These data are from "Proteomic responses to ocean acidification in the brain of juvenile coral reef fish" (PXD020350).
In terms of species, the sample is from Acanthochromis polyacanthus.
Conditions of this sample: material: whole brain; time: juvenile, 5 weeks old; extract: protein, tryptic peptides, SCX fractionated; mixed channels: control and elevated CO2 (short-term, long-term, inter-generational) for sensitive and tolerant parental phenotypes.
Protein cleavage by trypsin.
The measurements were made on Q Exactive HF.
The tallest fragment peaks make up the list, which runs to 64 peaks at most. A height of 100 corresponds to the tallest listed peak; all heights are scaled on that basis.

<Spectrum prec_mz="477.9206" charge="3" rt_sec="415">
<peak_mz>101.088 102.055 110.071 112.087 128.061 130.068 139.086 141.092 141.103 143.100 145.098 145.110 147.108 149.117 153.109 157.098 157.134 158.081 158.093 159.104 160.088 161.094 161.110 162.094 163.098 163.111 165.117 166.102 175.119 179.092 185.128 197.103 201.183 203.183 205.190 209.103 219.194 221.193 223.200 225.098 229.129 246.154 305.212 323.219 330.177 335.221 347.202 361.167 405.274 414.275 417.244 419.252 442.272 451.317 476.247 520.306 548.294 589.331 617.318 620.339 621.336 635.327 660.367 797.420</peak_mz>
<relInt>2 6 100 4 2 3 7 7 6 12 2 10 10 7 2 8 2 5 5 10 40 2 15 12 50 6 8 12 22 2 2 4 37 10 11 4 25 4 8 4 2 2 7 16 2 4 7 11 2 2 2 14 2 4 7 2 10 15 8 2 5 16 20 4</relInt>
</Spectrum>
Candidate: (+304.21)-NESHAIETAR - firm
Formula: C52[13C]7H98N19[15N]O21 | Error: -1.5 ppm | Share of listed intensity explained: 39% | Bonds covered: 9 of 9 | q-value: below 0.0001 | Protein: Ubiquitin-conjugating enzyme E2 N-like (A0A3Q1F3Q2) | Protein positions: 132-141 | Organism: Acanthochromis polyacanthus | Precursor neutral mass: 1430.740 Da | Order not fixed by the main ion series: none
Assignments: imm E at 102.055 | imm H at 110.071 | imm R-NH3 at 112.087 | y1-NH3+ at 158.093 | y1+ at 175.119 | y2-NH3+ at 229.129 | y2+ at 246.154 | intact tag at 305.212 | y3-NH3+ at 330.177 | y3+ at 347.202 | b1+ at 419.252 | y4+ at 476.247 | a2+ at 520.306 | b2+ at 548.294 | y5+ at 589.331 | b3-H2O+ at 617.318 | b3+ at 635.327 | y6+ at 660.367 | y7+ at 797.420